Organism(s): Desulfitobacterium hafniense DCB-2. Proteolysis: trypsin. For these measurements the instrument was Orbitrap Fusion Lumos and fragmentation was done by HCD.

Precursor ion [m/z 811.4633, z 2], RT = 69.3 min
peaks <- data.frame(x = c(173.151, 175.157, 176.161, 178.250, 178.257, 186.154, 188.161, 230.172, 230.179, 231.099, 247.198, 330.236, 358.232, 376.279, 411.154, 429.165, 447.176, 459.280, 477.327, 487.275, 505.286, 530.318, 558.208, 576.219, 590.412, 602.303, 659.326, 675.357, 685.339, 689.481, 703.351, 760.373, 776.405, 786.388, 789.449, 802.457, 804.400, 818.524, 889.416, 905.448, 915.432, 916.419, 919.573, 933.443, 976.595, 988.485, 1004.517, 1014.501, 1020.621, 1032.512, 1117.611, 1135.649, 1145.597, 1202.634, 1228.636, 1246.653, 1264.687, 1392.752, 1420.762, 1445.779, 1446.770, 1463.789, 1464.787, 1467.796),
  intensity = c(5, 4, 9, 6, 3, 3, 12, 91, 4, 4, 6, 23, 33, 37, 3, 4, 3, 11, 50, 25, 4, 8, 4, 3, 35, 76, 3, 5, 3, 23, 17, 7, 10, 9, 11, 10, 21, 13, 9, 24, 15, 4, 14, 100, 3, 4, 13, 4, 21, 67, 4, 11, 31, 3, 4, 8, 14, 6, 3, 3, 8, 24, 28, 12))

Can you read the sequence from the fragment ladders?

From precursor m/z 811.4633 and charge 2+, the neutral mass comes to 1620.912 Da.

Take water plus a proton (19.018) as the start and read the y series from the C-terminus:
y1 376.279: +357.261 = K(+229.16)
y2 477.327: +101.048 = T
y3 590.412: +113.085 = L/I
y4 689.481: +99.069 = V
y5 818.524: +129.043 = E
y6 919.573: +101.049 = T
y7 1020.621: +101.048 = T
y8 1135.649: +115.028 = D
y9 1264.687: +129.038 = E
From the end of the y ladder to the whole peptide (MH+): 357.23 = Q with the terminal +229.16

For the b series, read from the N-terminus and start from a proton (1.007):
b1 358.232: +357.225 = Q with the terminal +229.16
b2 487.275: +129.043 = E
b3 602.303: +115.028 = D
b4 703.351: +101.048 = T
b5 804.400: +101.049 = T
b6 933.443: +129.043 = E
b7 1032.512: +99.069 = V
b8 1145.597: +113.085 = L/I
b9 1246.653: +101.056 = T
Gap between the last b ion and the whole peptide (MH+, less water): 357.26 = K(+229.16)

The matching sequence is [TMT6plex]-QEDTTEVITK[TMT6plex], which has a calculated mass of 1620.898 Da. Caveat: nothing in these steps tells L from I.

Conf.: 0.99
Peak labels: 376.279 [y1], 477.327 [y2], 590.412 [y3], 689.481 [y4], 818.524 [y5], 919.573 [y6], 1020.621 [y7], 1135.649 [y8], 1264.687 [y9], 358.232 [b1], 487.275 [b2], 602.303 [b3], 703.351 [b4], 804.400 [b5], 933.443 [b6], 1032.512 [b7], 1145.597 [b8], 1246.653 [b9], 685.339 [b4-18], 786.388 [b5-18], 915.432 [b6-18], 916.419 [b6-17], 1014.501 [b7-18], 1228.636 [b9-18], 330.236 [a1], 459.280 [a2], 675.357 [a4], 776.405 [a5], 905.448 [a6], 1004.517 [a7], 802.457 [prec-18^2+], 231.099 [internal TE], 447.176 [internal EDTT], 230.172 [tag ion]